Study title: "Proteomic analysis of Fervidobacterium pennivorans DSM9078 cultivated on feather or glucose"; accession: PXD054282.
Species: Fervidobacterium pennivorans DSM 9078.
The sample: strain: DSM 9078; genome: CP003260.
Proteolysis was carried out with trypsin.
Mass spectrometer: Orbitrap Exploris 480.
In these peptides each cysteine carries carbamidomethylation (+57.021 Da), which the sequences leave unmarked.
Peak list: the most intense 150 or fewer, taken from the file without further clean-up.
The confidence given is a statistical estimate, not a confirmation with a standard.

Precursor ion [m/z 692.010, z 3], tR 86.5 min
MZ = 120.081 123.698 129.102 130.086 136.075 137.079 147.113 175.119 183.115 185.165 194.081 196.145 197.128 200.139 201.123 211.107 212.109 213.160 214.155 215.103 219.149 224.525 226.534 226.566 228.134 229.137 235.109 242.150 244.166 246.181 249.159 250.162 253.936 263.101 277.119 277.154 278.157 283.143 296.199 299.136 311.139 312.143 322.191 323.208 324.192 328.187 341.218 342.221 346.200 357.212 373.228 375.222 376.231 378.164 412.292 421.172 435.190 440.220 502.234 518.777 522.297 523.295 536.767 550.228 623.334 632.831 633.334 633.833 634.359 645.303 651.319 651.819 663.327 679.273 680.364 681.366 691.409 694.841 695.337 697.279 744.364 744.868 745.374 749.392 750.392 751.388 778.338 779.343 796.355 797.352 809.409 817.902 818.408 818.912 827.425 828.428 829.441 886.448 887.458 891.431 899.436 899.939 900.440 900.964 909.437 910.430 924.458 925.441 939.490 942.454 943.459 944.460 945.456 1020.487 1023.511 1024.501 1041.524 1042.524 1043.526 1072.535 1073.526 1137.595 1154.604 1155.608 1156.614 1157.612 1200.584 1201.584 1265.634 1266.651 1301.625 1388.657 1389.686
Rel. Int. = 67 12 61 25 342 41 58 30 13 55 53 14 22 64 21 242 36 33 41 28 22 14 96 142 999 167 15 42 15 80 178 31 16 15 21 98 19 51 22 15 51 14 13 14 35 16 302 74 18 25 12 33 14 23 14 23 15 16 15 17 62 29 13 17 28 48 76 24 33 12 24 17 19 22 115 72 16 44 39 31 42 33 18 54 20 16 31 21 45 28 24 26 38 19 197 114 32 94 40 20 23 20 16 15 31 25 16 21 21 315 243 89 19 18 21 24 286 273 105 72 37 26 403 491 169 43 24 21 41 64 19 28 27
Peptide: YLYFVSTQWHDAQLFR
Match confidence: very high
Modifications: none | Chemical formula: C100H136N24O25 | Monoisotopic mass: 2073.0108 Da | Cleavages seen: 12 of 15 | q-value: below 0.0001
Explained peaks: 175.119 -> y1, 322.191 -> y2, 634.359 -> y5, 749.392 -> y6, 886.448 -> y7, 1072.535 -> y8, 536.767 -> y8 2+, 1200.584 -> y9, 1301.625 -> y10, 651.319 -> y10 2+, 1388.657 -> y11, 694.841 -> y11 2+, 744.364 -> y12 2+, 817.902 -> y13 2+, 899.436 -> y14 2+, 277.154 -> b2, 440.220 -> b3, 663.327 -> b10 2+, 809.409 -> y13-NH3 2+, 249.159 -> a2, 120.081 -> immonium F, 136.075 -> immonium Y, 137.079 -> immonium Y M+1, 250.162 -> a2 M+1, 278.157 -> b2 M+1, 651.819 -> y10 2+ M+1, 695.337 -> y11 2+ M+1, 744.868 -> y12 2+ M+1, 745.374 -> y12 2+ M+2, 750.392 -> y6 M+1, 818.408 -> y13 2+ M+1, 818.912 -> y13 2+ M+2, 887.458 -> y7 M+1, 899.939 -> y14 2+ M+1, 900.440 -> y14 2+ M+2, 1201.584 -> y9 M+1
Probably co-isolated: VQLVDFGTFEVK, 2+, precursor 691.37. Ions: 147.113 -> y1, 228.134 -> b2, 246.181 -> y2, 341.218 -> b3, 375.222 -> y3, 623.334 -> y5, 827.425 -> y7, 942.454 -> y8, 1041.524 -> y9, 1154.604 -> y10